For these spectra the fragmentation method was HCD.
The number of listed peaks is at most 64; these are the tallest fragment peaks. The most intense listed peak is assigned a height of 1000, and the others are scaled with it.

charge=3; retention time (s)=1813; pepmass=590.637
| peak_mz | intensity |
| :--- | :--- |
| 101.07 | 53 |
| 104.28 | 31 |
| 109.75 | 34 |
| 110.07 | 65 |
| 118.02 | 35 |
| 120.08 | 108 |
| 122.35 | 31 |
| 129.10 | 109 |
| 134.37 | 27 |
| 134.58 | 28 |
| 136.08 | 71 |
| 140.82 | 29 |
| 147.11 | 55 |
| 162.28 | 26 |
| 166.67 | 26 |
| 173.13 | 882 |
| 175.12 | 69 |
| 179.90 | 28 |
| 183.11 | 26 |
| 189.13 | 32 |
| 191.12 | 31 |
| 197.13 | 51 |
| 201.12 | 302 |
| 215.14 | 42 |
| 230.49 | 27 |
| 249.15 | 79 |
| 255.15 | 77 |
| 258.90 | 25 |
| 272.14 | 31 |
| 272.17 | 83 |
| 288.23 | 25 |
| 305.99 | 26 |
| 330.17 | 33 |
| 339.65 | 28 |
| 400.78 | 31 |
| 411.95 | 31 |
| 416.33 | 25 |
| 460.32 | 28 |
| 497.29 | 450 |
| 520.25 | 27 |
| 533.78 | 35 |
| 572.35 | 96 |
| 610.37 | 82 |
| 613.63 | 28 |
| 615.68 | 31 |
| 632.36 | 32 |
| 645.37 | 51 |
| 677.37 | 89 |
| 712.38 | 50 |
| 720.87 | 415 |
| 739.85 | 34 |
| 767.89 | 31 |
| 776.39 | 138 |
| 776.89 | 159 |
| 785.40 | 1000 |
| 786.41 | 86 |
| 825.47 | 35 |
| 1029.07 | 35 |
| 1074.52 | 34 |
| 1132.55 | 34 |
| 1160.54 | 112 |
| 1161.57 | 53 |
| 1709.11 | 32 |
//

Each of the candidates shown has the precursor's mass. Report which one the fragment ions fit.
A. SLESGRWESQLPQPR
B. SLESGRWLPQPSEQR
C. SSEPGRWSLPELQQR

Chosen: A (SLESGRWESQLPQPR). The number of matched b and y ions is 12 for A, 6 for B and 1 for C.

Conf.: firm, 99%
Fragment matches: Imm-Q at 101.07, a2 at 173.13, y1 at 175.12, b2-H2O at 183.11, b2 at 201.12, y4(2+) at 249.15, y2-NH3 at 255.15, y2 at 272.17, b3 at 330.17, y4 at 497.29, y5 at 610.37, y11(2+) at 677.37, y12(2+) at 720.87, y13-H2O(2+) at 776.39, y13-NH3(2+) at 776.89, y13(2+) at 785.40, y7 at 825.47, b10 at 1160.54